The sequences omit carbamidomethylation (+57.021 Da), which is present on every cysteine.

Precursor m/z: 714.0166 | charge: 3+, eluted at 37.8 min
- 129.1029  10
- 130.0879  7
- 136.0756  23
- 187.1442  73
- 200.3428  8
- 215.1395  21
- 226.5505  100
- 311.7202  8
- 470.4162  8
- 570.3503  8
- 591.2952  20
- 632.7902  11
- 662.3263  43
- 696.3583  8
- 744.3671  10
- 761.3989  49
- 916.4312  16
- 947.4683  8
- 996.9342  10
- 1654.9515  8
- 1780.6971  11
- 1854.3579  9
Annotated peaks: 129.10 y1-H2O, 130.09 y1-NH3, 136.08 imm. Y, 187.14 a2, 215.14 b2, 591.30 y5, 662.33 y6, 744.37 y7-NH3, 761.40 y7, 916.43 b8
First choice: TLNTNKDEYNSVVANGCLK [90%]
PTMs: only the fixed ones; Precursor mass error: +0.6 ppm; Share of listed intensity explained: 58%; Backbone bonds with an ion: 5 of 18; Protein: NADPH--cytochrome P450 reductase (FOMPIDRAFT_159000, S8EQ94); Precursor neutral mass: 2139.028 Da; Residues whose order the peaks leave open: T1-L2, N3-E8, Y9-V12, N15-K19

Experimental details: Sample: Fomitopsis pinicola. Proteins were subjected to digestion with trypsin. Acquisition was done on Orbitrap Exploris 480.